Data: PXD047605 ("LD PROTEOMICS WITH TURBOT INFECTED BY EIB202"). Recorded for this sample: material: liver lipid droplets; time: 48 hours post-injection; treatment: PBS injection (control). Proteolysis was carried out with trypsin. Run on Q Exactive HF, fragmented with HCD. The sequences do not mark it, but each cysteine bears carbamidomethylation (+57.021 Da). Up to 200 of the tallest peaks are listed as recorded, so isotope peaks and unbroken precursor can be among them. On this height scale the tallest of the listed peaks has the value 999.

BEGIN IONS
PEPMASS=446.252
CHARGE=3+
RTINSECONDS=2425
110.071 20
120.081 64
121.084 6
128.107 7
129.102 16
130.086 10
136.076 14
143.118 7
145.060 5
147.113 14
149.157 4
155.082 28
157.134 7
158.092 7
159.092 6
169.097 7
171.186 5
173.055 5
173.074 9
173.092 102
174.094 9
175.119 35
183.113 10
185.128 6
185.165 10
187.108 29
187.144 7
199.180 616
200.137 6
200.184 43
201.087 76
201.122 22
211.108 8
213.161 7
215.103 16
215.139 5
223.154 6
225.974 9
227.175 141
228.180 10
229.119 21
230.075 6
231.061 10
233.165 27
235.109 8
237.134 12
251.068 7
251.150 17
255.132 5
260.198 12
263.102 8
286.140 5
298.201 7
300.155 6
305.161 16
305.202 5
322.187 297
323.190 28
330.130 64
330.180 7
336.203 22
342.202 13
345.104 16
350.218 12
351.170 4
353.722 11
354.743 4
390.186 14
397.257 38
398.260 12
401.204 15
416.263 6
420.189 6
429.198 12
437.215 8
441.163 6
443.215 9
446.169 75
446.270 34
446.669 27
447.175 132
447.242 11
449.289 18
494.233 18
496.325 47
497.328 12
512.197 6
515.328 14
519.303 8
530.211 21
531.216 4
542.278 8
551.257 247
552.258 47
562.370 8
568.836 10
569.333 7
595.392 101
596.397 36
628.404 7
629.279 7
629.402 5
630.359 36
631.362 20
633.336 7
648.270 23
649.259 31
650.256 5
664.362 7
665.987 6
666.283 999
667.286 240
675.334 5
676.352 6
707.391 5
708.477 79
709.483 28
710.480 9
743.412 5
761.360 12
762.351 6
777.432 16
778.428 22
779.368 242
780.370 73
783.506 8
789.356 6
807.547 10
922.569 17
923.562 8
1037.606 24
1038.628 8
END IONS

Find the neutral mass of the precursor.
It comes to 1335.734 Da, via (m/z − 1.00728) × 3.

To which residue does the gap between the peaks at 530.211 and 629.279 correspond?
The step is 99.068; valine (V) has residue mass 99.068 and matches it.

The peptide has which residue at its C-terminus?
That is lysine (K).

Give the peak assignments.
173.092 is a2, 595.392 is y5, 708.477 is y6, 201.087 is b2, 496.325 is y4, 397.257 is y3, 596.397 is y5 iso1, 709.483 is y6 iso1, 1037.606 is y9, 530.211 is b5, 110.071 is imm. H, 922.569 is y8, 129.102 is y1-H2O, 147.113 is y1, 260.198 is y2, 497.328 is y4 iso1, 398.260 is y3 iso1, 568.836 is y10++, 807.547 is y7, 130.086 is y1-NH3, 174.094 is a2 iso1, 710.480 is y6 iso2, 519.303 is y9++, 569.333 is y10++ iso1, 298.201 is y5++, 629.279 is b6, 300.155 is b3, 512.197 is b5-H2O, 354.743 is y6++, 531.216 is b5 iso1

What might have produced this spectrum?
1) AEVDDVIVVHLK [confident]